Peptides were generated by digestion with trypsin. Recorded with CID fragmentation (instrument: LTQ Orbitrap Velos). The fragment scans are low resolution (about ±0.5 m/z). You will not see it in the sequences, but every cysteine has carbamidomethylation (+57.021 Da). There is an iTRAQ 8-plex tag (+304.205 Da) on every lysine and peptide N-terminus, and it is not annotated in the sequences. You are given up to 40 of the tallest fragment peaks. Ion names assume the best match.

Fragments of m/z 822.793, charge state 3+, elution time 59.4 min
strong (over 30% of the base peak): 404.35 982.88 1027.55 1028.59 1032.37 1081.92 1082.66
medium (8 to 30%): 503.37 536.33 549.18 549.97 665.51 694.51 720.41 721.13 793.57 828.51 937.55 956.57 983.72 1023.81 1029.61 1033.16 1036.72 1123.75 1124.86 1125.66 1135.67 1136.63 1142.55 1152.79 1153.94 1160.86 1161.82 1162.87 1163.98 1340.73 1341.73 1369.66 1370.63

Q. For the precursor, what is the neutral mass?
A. The calculation (m/z − 1.00728) × 3 returns 2465.357 Da.

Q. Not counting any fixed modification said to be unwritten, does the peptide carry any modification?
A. No modification to report.

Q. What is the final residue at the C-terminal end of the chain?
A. R, that is, arginine.

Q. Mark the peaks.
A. 404.35 b1; 503.37 b2; 536.33 y4; 665.51 y5; 720.41 b10 2+; 828.51 y6; 956.57 y7; 982.88 y16 2+; 1027.55 y8; 1028.59 y8 isotope; 1032.37 y17 2+; 1142.55 y9; 1369.66 y11; 1370.63 y11 isotope

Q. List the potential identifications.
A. VVPIRLDLNDAQYETLFR (99%)